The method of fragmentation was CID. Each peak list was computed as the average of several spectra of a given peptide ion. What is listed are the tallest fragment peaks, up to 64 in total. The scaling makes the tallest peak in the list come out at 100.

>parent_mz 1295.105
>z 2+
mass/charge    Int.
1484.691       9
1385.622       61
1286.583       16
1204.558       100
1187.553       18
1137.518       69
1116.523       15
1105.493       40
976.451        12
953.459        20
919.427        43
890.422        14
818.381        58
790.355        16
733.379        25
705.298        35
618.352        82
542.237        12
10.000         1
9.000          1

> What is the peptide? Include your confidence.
{"SEVPEYLTGEVPGDYGYDPFGLGK": "secure"}

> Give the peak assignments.
542.237 [b(5)], 618.352 [y(6)], 705.298 [b(6)], 733.379 [y(7)], 818.381 [b(7)], 919.427 [b(8)], 953.459 [y(9)], 976.451 [b(9)], 1105.493 [b(10)], 1116.523 [y(10)], 1137.518 [y(21)++], 1204.558 [b(11)], 1286.583 [precursor-NH3++], 1385.622 [y(13)], 1484.691 [y(14)]

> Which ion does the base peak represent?
You are looking at b(11) at m/z 1204.558, which corresponds to the first 11 residues (SEVPEYLTGEV), charge 1+.

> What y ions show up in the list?
y6, y7, y9, y10, y13, y14 and y21.